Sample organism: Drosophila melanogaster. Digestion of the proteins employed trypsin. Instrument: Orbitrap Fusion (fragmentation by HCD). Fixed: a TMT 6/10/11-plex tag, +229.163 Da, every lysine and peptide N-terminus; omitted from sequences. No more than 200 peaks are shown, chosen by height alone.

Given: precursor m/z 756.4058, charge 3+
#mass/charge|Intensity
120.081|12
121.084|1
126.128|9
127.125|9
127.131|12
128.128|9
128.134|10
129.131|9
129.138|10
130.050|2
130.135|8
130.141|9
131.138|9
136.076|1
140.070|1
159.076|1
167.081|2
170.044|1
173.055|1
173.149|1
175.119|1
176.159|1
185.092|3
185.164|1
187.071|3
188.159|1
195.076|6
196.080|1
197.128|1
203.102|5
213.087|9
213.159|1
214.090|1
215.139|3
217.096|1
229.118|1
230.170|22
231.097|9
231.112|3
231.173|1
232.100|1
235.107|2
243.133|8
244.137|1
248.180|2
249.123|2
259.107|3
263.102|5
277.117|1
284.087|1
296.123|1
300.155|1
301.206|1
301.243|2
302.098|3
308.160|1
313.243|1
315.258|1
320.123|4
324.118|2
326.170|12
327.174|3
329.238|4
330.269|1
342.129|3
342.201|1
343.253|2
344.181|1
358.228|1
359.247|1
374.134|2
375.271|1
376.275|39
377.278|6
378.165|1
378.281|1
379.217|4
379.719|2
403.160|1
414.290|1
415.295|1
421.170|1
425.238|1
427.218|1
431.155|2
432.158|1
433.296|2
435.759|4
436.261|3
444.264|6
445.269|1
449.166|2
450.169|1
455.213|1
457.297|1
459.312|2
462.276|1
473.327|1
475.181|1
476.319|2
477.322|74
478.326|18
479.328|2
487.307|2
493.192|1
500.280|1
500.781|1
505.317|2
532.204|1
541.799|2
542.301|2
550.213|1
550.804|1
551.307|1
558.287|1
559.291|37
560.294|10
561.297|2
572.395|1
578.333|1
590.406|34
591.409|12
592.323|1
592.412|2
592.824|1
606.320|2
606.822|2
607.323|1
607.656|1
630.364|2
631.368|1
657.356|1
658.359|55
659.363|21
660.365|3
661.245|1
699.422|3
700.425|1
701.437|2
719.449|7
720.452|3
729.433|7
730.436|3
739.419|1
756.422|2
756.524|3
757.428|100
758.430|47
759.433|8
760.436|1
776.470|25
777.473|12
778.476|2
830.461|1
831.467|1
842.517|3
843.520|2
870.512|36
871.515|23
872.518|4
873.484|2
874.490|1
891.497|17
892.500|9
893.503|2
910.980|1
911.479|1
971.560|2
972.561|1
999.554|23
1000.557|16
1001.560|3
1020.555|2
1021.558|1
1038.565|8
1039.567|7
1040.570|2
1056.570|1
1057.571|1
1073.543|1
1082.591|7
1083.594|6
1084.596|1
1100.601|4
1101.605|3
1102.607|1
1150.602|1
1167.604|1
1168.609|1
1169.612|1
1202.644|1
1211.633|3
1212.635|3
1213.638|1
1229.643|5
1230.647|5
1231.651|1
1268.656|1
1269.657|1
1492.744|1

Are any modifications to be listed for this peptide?
No, none.

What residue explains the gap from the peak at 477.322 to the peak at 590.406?
Difference 113.084, in line with leucine or isoleucine (L/I) (residue mass 113.084).

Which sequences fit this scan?
VDDVVLETEFDGEITK (0.99)

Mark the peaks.
y(1) 376.275
y(2) 477.322
y(3) 590.406
y(4) 719.449
y(5) 776.470
y(6) 891.497
y(7) 1038.565
y(8) 1167.604
y(9) 1268.656
b(1) 329.238
b(2) 444.264
b(3) 559.291
b(4) 658.359
b(6) 870.512
b(7) 999.554
b(8) 1100.601
b(9) 1229.643
y(1)-NH3 359.247
y(2)-H2O 459.312
y(3)-H2O 572.395
y(4)-H2O 701.437
y(6)-H2O 873.484
y(7)-H2O 1020.555
b(5)-H2O 739.419
b(8)-H2O 1082.591
b(9)-H2O 1211.633
a(1) 301.243
a(4) 630.364
a(6) 842.517
a(7) 971.560
internal-GE-CO 159.076
internal-DG 173.055
internal-VL-CO 185.164
internal-GE 187.071
internal-IT-H2O 197.128
internal-ET-CO 203.102
internal-ET-H2O 213.087
internal-VL 213.159
internal-IT 215.139
internal-ET 231.097
internal-FD-CO 235.107
internal-LE 243.133
internal-EF-CO 249.123
internal-EF-H2O 259.107
internal-FD 263.102
internal-EF 277.117
internal-DGE-H2O 284.087
internal-GEI 300.155
internal-DGE 302.098
internal-FDG 320.123
internal-LET-H2O 326.170
internal-VLE 342.201
internal-LET 344.181
internal-TEF 378.165
internal-EFDG 449.166
internal-TEFD 493.192
immonium F 120.081
whole tag 230.170
reporter ion 126.128
reporter ion 127.125
reporter ion 127.131
reporter ion 128.128
reporter ion 128.134
reporter ion 129.131
reporter ion 129.138
reporter ion 130.135
reporter ion 130.141
reporter ion 131.138
immonium F 13C 121.084
internal-ET-H2O 13C 214.090
whole tag 13C 231.173
internal-ET 13C 232.100
internal-LE 13C 244.137
internal-LET-H2O 13C 327.174
y(1) 13C 377.278
y(1) 13C2 378.281
b(2) 13C 445.269
internal-EFDG 13C 450.169
y(2) 13C 478.326
y(2) 13C2 479.328
b(3) 13C 560.294
b(3) 13C2 561.297
y(3) 13C 591.409
y(3) 13C2 592.412
a(4) 13C 631.368
b(4) 13C 659.363
b(4) 13C2 660.365
y(4) 13C 720.452
y(5) 13C 777.473
y(5) 13C2 778.476
a(6) 13C 843.520
b(6) 13C 871.515
b(6) 13C2 872.518
y(6)-H2O 13C 874.490
y(6) 13C 892.500
y(6) 13C2 893.503
a(7) 13C 972.561
b(7) 13C 1000.557
b(7) 13C2 1001.560
y(7)-H2O 13C 1021.558
y(7) 13C 1039.567
y(7) 13C2 1040.570
b(8)-H2O 13C 1083.594
b(8)-H2O 13C2 1084.596
b(8) 13C 1101.605
b(8) 13C2 1102.607
y(8) 13C 1168.609
y(8) 13C2 1169.612
b(9)-H2O 13C 1212.635
b(9)-H2O 13C2 1213.638
b(9) 13C 1230.647
b(9) 13C2 1231.651
y(9) 13C 1269.657

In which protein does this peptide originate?
V-type proton ATPase catalytic subunit A isoform 2 (Vha68-2, Q27331), residues 184 to 199.

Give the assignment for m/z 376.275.
You are looking at y(1) at m/z 376.275, which corresponds to the last residue (K), charge 1+.

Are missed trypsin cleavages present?
No site was missed.